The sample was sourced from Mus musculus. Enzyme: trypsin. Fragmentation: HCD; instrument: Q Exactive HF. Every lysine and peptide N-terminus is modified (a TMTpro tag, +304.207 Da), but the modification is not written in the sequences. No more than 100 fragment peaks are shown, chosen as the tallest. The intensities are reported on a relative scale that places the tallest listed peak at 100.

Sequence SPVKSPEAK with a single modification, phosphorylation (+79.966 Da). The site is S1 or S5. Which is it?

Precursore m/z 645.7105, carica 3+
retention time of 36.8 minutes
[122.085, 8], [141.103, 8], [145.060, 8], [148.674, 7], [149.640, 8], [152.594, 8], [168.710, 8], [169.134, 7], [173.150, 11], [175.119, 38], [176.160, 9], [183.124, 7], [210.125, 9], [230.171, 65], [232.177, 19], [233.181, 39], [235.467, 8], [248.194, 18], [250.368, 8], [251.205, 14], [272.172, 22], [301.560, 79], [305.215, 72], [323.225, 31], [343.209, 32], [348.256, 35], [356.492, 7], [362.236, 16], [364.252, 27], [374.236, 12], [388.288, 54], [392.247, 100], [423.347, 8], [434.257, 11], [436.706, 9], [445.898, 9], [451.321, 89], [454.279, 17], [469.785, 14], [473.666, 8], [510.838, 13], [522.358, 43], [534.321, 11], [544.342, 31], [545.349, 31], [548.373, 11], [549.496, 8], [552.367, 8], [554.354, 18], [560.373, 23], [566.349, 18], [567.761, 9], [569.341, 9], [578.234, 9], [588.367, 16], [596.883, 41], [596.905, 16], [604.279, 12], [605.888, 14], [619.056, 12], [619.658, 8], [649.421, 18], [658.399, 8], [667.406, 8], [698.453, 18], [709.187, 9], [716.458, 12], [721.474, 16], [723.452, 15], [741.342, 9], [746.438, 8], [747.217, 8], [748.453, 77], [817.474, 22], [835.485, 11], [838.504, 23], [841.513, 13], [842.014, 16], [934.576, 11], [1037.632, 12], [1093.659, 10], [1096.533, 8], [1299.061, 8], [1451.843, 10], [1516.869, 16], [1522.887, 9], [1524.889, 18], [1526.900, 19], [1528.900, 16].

Placement on S5 fits b1 at 392.247, b4 2+ at 510.838 and b3 at 588.367; placement on S1 does not. The modification is assigned to S5: SPVKS[Phospho]PEAK.

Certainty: secure
Fragment matches: 305.22 -> tag ion, 364.25 -> a1, 392.25 -> b1, 451.32 -> y1, 510.84 -> b4 2+, 522.36 -> y2, 545.35 -> b5-H3PO4 2+, 560.37 -> a3, 588.37 -> b3, 658.40 -> b7-H3PO4 2+, 723.45 -> y8-H3PO4 2+, 748.45 -> y4, 817.47 -> y5-H3PO4